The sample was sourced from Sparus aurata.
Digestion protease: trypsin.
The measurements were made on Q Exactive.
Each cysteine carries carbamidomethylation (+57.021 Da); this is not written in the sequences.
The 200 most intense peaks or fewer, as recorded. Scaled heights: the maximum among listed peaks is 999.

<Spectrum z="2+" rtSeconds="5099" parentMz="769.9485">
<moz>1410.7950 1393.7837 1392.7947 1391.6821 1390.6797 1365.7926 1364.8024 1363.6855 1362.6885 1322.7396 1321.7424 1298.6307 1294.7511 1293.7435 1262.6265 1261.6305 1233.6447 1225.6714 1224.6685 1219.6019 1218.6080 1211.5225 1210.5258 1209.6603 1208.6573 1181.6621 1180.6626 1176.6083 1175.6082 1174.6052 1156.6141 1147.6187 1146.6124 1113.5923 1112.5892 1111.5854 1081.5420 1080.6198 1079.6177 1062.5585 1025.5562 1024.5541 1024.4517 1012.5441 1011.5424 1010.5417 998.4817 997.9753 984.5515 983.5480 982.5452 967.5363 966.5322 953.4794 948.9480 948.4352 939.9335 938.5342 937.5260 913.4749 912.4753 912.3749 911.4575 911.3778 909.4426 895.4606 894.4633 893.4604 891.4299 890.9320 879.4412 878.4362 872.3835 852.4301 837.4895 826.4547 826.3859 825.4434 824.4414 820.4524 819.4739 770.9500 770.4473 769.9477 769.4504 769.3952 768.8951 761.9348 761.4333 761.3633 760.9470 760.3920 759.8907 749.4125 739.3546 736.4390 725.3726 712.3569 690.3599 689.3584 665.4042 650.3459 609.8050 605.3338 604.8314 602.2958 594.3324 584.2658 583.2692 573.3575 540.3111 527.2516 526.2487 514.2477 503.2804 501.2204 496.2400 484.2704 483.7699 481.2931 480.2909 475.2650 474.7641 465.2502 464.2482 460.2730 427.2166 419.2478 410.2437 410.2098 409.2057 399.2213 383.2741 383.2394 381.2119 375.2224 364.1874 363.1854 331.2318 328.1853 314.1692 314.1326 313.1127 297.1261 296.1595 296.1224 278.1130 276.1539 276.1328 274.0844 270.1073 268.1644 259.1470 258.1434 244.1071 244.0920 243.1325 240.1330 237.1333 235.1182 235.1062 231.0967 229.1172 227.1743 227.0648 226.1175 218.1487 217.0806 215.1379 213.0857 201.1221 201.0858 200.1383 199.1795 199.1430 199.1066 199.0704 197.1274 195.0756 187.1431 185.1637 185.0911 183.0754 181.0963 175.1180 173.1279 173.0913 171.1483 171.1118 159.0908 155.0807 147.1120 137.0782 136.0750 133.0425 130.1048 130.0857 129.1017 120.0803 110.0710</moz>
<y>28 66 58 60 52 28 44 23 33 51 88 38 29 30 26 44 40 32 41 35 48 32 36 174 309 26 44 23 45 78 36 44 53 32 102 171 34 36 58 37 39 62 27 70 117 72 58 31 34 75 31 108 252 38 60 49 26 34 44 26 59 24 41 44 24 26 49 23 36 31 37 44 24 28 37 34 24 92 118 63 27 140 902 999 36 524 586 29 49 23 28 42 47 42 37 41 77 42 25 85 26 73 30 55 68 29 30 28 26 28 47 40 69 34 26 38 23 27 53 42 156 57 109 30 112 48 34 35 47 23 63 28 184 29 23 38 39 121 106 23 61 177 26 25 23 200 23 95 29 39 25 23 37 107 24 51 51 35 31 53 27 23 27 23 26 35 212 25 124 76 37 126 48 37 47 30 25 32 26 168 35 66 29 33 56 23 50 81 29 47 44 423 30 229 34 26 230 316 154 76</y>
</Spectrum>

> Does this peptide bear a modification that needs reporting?
No reportable modification.

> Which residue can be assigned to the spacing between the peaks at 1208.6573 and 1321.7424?
The gap comes to 113.0851. The residue that fits is leucine or isoleucine (L/I), residue mass 113.0841.

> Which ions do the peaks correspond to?
147.1120 is y1 +K, 218.1487 is y2 +A, 331.2318 is y3 +L, 460.2730 is y4 +E, 573.3575 is y5 +I, 1156.6141 is y12, 383.2741 is b3 +RLI, 665.4042 is b7, 736.4390 is b8 +A, 837.4895 is b9 +T, 419.2478 is b9 2+, 966.5322 is b10 +E, 483.7699 is b10 2+, 1079.6177 is b11 +I, 540.3111 is b11 2+, 1208.6573 is b12 +E, 604.8314 is b12 2+, 1321.7424 is b13 +L, 129.1017 is y1-H2O, 130.0857 is y1-NH3, 200.1383 is y2-H2O, 201.1221 is y2-NH3, 819.4739 is b9-H2O, 410.2437 is b9-H2O 2+, 474.7641 is b10-H2O 2+, 938.5342 is a10, 1180.6626 is a12, 1293.7435 is a13, 761.4333 is precursor-NH3 2+, 769.9477 is precursor 2+, 226.1175 is internal PGA, 268.1644 is internal IPG, 296.1595 is internal ELA-H2O, 314.1692 is internal ELA, 130.1048 is y1-H2O iso1, 475.2650 is b10-H2O 2+ iso1, 484.2704 is b10 2+ iso1, 605.3338 is b12 2+ iso1, 761.9348 is precursor-NH3 2+ iso1, 770.4473 is precursor 2+ iso1, 770.9500 is precursor 2+ iso2, 967.5363 is b10 iso1, 1080.6198 is b11 iso1, 1181.6621 is a12 iso1, 1209.6603 is b12 iso1, 1294.7511 is a13 iso1, 1322.7396 is b13 iso1

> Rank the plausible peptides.
RLIPGAGATEIELAK
Reliability: near certain
Other possibilities: none

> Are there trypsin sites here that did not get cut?
The number of missed sites is 1: after R1.

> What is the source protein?
T-complex protein 1 subunit theta (CCT8, A0A671WRU4), residues 407 to 421.